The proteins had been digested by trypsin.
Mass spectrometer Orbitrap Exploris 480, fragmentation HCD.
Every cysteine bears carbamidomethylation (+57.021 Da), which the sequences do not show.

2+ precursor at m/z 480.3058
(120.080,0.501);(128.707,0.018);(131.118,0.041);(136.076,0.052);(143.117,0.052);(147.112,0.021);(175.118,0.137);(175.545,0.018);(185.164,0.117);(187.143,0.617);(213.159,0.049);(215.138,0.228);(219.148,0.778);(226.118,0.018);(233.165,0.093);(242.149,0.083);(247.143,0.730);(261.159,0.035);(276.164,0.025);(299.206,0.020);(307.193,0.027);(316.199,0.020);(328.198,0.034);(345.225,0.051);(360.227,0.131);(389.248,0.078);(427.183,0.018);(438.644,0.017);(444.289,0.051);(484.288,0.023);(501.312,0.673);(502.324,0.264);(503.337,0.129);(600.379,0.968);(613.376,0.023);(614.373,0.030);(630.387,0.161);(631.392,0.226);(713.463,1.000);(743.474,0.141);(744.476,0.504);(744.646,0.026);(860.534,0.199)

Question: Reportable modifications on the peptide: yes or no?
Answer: No, there is none to report.

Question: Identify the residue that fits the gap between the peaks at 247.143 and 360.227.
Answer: Observed difference: 113.084. Matching residue: leucine or isoleucine (L/I). Residue mass: 113.084.

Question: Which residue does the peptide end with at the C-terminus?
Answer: Arginine, symbol R.

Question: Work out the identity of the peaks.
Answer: 175.12 = y1, 345.23 = y3, 444.29 = y4, 501.31 = y5, 600.38 = y6, 713.46 = y7, 860.53 = y8, 247.14 = b2, 360.23 = b3, 328.20 = y3-NH3, 484.29 = y5-NH3, 219.15 = a2, 185.16 = internal-IV-CO, 213.16 = internal-IV, 233.17 = internal-FI-CO, 261.16 = internal-FI, 120.08 = F immonium

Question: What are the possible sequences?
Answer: VFIVGVGLR
Estimated confidence: 0.99

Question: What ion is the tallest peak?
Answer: At m/z 713.463: y7, corresponding to the last 7 residues (IVGVGLR), charge 1+.